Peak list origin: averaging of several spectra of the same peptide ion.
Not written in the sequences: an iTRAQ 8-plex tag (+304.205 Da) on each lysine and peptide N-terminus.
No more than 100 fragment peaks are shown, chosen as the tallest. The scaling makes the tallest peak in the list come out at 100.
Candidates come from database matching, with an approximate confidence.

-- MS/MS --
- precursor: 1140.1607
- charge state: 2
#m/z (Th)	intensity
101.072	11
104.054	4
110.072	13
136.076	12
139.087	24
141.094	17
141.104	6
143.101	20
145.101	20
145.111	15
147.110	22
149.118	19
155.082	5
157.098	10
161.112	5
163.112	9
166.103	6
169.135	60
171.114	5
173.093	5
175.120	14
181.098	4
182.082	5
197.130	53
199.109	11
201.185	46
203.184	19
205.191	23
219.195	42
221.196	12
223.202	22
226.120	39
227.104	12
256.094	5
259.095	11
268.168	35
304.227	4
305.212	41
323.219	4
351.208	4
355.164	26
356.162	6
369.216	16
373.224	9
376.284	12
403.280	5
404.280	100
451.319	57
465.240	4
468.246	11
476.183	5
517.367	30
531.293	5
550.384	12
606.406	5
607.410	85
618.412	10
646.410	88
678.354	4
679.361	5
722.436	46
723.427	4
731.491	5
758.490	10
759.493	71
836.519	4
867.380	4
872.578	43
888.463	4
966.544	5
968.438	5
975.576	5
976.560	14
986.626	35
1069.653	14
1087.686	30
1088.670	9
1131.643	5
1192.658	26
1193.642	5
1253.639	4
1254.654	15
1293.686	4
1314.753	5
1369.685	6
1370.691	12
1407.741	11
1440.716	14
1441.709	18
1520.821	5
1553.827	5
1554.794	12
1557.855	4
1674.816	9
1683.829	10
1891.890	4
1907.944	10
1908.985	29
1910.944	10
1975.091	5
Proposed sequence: VLELINTPEMLN(+0.98)GVK, probability 0.99
Modified residues: deamidation on N12; Formula: C88[13C]14H175N23[15N]2O30S; Explained intensity: 46%; Bond coverage: 12 of 14
Assignments:
451.319 → y1 +K
550.384 → y2 +V
607.410 → y3 +G
722.436 → y4 +N(+0.98)
966.544 → y6 +ML
1192.658 → y8 +PE
1293.686 → y9 +T
1407.741 → y10 +N
1520.821 → y11 +I
404.280 → b1 +V
517.367 → b2 +L
646.410 → b3 +E
759.493 → b4 +L
872.578 → b5 +I
986.626 → b6 +N
1087.686 → b7 +T
1069.653 → b7-H2O
376.284 → a1
618.412 → a3
731.491 → a4
1131.643 → prec-NH3++
157.098 → internal GV
171.114 → internal TP-CO
181.098 → internal TP-H2O
199.109 → internal TP
227.104 → internal PE
104.054 → imm. M
305.212 → whole tag
723.427 → y4 iso1
1193.642 → y8 iso1

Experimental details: The sample analysed here came from Escherichia coli. MS/MS fragmentation: HCD.